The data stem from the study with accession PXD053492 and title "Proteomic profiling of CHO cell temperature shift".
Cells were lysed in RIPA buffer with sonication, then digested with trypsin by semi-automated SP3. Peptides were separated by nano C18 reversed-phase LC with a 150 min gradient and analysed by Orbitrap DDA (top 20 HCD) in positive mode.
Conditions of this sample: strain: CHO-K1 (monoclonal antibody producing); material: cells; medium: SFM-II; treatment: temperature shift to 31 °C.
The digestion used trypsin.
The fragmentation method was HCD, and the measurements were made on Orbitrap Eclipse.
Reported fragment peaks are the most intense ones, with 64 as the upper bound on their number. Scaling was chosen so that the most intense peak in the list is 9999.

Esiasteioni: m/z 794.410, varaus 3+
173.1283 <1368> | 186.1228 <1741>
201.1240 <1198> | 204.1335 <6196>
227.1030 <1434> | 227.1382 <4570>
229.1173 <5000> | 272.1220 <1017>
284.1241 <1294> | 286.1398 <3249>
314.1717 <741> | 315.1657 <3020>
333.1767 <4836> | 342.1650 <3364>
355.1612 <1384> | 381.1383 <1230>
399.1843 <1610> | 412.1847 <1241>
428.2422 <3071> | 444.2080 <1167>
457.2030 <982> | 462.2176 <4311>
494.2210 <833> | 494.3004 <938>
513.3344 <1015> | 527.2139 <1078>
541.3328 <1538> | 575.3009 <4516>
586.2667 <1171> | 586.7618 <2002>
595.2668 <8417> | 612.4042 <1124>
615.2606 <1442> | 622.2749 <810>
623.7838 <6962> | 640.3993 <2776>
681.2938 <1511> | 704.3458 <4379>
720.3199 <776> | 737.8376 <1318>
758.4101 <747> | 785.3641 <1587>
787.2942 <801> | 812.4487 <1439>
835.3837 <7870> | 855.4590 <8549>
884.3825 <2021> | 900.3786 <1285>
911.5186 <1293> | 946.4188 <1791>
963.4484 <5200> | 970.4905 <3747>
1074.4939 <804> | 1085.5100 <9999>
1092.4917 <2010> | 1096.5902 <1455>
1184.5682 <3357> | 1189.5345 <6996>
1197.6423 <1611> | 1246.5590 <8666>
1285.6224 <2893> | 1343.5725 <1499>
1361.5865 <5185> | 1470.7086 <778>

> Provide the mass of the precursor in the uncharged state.
The m/z less the proton mass (1.00728), all multiplied by 3, is 2380.208 Da.

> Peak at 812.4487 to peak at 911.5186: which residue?
Observed 99.0699, residue mass 99.0684, matched to valine (V).

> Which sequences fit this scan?
GKEILVGDVGQTVDDPYTTFVK [99%]

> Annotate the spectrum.
mz,ion
1085.5100,y(9)
855.4590,y(7)
970.4905,y(8)
1184.5682,y(10)
315.1657,b(3)
1285.6224,y(11)
640.3993,b(6)
186.1228,b(2)
1197.6423,b(12)
541.3328,b(5)
1096.5902,b(11)
812.4487,b(8)
911.5186,b(9)
444.2080,internal QTVD
612.4042,a(6)
272.1220,internal VGD
513.3344,a(5)
494.3004,y(4)
1470.7086,y(13)
758.4101,y(6)

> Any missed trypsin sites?
It contains 1, located after K2.

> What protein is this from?
Cofilin 1, non-muscle (Cfl1, A0A8C2MXJ7), residues 53 to 74.

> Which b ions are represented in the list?
b2, b3, b5, b6, b8, b9, b11 and b12.